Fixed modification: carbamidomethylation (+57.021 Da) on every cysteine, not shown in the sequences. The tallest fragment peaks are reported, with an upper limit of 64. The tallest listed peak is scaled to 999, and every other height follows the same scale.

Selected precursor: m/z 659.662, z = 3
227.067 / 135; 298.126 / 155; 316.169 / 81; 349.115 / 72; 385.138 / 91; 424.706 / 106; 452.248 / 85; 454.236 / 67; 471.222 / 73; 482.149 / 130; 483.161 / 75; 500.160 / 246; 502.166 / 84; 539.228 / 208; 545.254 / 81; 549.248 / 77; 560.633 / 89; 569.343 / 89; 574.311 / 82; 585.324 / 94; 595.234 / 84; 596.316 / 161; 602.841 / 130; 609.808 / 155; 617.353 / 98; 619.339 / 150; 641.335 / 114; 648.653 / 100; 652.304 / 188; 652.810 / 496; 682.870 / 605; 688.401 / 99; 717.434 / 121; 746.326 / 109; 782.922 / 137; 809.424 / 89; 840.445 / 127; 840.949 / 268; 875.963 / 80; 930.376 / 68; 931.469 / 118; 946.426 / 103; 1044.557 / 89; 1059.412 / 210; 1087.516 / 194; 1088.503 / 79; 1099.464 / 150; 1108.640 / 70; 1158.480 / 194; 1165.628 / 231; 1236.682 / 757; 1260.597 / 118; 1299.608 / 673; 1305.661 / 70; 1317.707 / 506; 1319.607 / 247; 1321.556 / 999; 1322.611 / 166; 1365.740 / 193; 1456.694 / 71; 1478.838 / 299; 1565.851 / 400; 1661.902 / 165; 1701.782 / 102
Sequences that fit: {"EN(-17.03)ADSLQASLRPHADELK": 0.40}
Precursor neutral mass: 1975.964 Da
Peak assignments:
* 1236.68 = y11
* 682.87 = y12^2
* 500.16 = b5
* 1165.63 = y10
* 782.92 = y14^2
* 227.07 = b2
* 482.15 = b5-H2O
* 840.45 = y15^2
* 809.42 = y7
* 560.63 = y15^3
* 595.23 = b6-H2O
* 574.31 = y10-H2O^2
* 875.96 = y16^2
* 1456.69 = b14-NH3

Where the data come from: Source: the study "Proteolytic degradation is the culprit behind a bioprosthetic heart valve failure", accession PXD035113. The sample was sourced from Homo sapiens. The protein sample was treated with trypsin for digestion. MS used: maXis.